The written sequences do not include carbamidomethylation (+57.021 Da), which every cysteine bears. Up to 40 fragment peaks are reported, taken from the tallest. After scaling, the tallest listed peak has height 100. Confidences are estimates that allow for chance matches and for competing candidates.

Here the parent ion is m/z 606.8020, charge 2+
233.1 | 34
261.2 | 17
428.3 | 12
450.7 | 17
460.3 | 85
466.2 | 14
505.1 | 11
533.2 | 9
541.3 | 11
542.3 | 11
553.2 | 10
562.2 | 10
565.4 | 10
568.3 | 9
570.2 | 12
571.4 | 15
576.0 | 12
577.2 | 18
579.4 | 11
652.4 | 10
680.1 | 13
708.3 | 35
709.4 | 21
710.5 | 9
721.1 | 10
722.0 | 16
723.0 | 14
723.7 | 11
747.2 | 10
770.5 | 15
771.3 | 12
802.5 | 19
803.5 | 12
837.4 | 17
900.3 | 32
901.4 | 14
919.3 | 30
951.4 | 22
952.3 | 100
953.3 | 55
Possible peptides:
1. FLDELEDEAK(+4.03), probability 0.99
Mods: a SILAC label on K10
Chemical formula: C53H77[2H]4N11O21
Calculated monoisotopic mass: 1211.5860 Da
Error: +2.9 ppm
Protein: Cytochrome c oxidase assembly factor 3 homolog, mitochondrial (COA3, Q9Y2R0)
Residues: 84-93
Measured neutral mass: 1211.589 Da
Fragment assignments:
a2: 233.1
b2: 261.2
y4: 466.2
b4: 505.1
y9²⁺: 533.2
y5-H2O: 577.2
y6: 708.3
y6 13C: 709.4
b6: 747.2
y7: 837.4
y8: 952.3
y8 13C: 953.3

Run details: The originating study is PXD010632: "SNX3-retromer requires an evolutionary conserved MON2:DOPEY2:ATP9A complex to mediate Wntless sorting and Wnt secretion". Sample source (organism): Homo sapiens. Experimental condition: strain: RPE-1; material: cell lysate; extract: GFP nanotrap immunoprecipitation; silac channels: GFP (light), GFP-SNX3 (medium), GFP-SNX12 (heavy). The sample was digested using trypsin. Peptides were fragmented with CID and the spectra were recorded on LTQ Orbitrap Velos. The fragment scans are low resolution (about ±0.5 m/z).